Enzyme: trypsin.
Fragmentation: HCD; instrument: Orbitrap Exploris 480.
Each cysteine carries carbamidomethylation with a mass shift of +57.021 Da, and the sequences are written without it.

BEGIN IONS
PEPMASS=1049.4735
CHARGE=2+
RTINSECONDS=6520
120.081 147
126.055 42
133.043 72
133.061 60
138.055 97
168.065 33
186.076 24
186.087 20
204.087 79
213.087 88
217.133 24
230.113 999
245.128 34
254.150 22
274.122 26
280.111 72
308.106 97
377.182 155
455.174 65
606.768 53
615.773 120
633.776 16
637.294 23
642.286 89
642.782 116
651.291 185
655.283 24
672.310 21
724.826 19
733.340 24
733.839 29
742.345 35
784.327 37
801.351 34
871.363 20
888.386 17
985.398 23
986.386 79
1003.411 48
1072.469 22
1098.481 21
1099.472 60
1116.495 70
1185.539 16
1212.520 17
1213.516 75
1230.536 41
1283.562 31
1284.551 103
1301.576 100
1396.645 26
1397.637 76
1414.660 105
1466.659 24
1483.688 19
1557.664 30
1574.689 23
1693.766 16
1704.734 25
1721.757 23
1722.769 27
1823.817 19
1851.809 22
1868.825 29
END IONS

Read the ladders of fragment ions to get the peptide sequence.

The precursor has m/z 1049.4735 and charge 2+, which gives a neutral mass of 2096.932 Da.

b ions: N-terminus first, starting mass one proton (1.007):
b2 230.113: +229.106 = a gap consistent with Q + T
b3 377.182: +147.069 = F
b 672.310: +295.128 = a gap that this step does not resolve
b 801.351: +129.041 = E
b 888.386: +87.035 = S
b 1003.411: +115.025 = D
b 1116.495: +113.084 = L/I
b 1230.536: +114.041 = N
b 1301.576: +71.040 = A
b 1414.660: +113.084 = L/I
b 1574.689: +160.029 = C(+57.02)
b 1721.757: +147.068 = F
b 1868.825: +147.068 = F
MH+ minus water minus the last b ion: 211.10 = a gap consistent with N + P

Putting the steps together: [gap 229.106]F[gap 295.128]ESDLNALCFF[gap 211.10]. This is not a full sequence. Read L as L or I.

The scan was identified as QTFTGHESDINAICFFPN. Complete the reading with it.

229.106 = QT (calculated 229.106)
295.128 = TGH (calculated 295.128)
211.10 = PN (calculated 211.096)
Whole peptide: calculated 2096.926 Da, measured 2096.932.

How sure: firm, 99%
Assignments: 230.11 [b2] | 651.29 [b12++] | 377.18 [b3] | 120.08 [imm(F)] | 615.77 [b11++] | 642.78 [b12-NH3++] | 1414.66 [b13] | 1284.55 [b12-NH3] | 1301.58 [b12] | 308.11 [internal CF] | 642.29 [b12-H2O++] | 213.09 [b2-NH3] | 986.39 [b9-NH3] | 1397.64 [b13-NH3] | 1213.52 [b11-NH3] | 133.04 [imm(C(cam))] | 280.11 [internal CF-CO] | 1116.50 [b10] | 455.17 [internal CFF] | 133.06 [y1] | 1099.47 [b10-NH3] | 606.77 [b11-H2O++] | 1003.41 [b9] | 1230.54 [b11] | 784.33 [b7-NH3] | 245.13 [internal FP] | 801.35 [b7] | 1283.56 [b12-H2O] | 1557.66 [b14-NH3] | 1868.83 [b16] | 1722.77 [b15 M+1] | 274.12 [internal IC] | 1396.65 [b13-H2O] | 1704.73 [b15-NH3] | 655.28 [b6-NH3] | 217.13 [internal FP-CO] | 1721.76 [b15] | 1574.69 [b14] | 985.40 [b9-H2O] | 1851.81 [b16-NH3] | 672.31 [b6] | 1098.48 [b10-H2O] | 186.09 [internal NA] | 871.36 [b8-NH3] | 888.39 [b8] | 1212.52 [b11-H2O] | 1693.77 [a15]